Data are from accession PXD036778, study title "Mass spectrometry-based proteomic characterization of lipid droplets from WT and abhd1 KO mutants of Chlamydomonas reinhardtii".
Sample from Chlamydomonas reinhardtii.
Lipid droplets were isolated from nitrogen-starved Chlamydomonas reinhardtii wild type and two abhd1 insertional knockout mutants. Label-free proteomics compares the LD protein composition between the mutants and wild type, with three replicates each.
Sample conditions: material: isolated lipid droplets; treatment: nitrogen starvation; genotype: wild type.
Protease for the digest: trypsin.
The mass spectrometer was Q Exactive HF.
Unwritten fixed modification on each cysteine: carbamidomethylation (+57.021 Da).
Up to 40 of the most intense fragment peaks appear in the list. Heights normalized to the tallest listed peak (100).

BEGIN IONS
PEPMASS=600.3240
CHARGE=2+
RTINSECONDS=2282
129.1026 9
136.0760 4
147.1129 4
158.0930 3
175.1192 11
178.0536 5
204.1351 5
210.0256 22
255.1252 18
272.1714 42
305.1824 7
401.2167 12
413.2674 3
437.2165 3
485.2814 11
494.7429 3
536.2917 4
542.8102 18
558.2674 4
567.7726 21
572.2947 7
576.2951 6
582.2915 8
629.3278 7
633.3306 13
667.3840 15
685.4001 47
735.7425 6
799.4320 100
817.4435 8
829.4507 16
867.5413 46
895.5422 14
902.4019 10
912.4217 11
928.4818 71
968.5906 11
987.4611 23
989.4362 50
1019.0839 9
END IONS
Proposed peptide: DRVTVLDEPR (prob. 95%)
Molecular formula: C50H86N16O18 | Monoisotopic mass: 1198.6306 Da | From protein: N-acetylglucosaminylphosphatidylinositol deacetylase (CHLRE_06g300100v5, A0A2K3DQW6) | Position in protein: 97-106 | Precursor neutral mass: 1198.633 Da
Fragment ions: y1-NH3 158.0930 | y1 175.1192 | y2 272.1714 | y3 401.2167 | y9(2+) 542.8102 | y5 629.3278 | b6-NH3 667.3840 | b7 799.4320 | y7 829.4507 | b8 928.4818